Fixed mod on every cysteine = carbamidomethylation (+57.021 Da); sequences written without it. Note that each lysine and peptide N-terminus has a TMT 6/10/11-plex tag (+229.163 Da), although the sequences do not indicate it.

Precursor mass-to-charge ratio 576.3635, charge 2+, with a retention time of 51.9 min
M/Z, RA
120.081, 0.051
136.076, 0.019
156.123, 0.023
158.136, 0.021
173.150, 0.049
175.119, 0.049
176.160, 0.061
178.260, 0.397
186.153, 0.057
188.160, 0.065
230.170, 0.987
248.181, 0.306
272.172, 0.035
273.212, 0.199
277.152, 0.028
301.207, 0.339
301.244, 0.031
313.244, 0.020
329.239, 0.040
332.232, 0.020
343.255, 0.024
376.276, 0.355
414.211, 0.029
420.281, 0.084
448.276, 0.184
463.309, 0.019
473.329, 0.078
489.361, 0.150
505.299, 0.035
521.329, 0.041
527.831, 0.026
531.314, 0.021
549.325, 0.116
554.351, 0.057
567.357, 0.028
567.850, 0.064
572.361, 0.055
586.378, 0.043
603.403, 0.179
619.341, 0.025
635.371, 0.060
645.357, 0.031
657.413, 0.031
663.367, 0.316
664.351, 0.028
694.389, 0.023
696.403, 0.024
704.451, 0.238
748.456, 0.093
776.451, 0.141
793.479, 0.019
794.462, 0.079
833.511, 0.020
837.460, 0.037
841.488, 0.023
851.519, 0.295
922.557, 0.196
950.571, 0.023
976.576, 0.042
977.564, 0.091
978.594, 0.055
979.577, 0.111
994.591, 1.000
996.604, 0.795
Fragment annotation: 120.081 imm. F, 230.170 tag ion, 273.212 a1, 301.207 b1, 376.276 y1, 420.281 a2, 448.276 b2, 489.361 y2, 505.299 b3, 567.357 parent-H2O^2+, 567.850 parent-NH3^2+, 635.371 a5, 645.357 b5-H2O, 663.367 b5, 704.451 y5, 748.456 a6, 776.451 b6, 833.511 y6-H2O, 851.519 y6
Proposed sequence: AFGASIK
How sure: medium, 65%
Other contenders: FAGASIK [very low, 10%]; none of these [very low, 25%]
Measured neutral mass: 1150.712 Da

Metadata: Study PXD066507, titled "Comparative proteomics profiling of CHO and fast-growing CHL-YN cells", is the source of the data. Organism of origin: Cricetulus griseus. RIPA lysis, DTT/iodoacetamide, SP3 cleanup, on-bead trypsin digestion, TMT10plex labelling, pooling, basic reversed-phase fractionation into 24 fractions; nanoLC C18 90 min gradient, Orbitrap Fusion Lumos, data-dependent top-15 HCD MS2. Recorded for this sample: tmt channels: CHO-K1-IgG cells, CHL-YN-IgG cells, lung tissue (triplicates); fraction: 23. The enzyme used for digestion was trypsin. Instrument used: Orbitrap Fusion Lumos. Fragmentation used: HCD.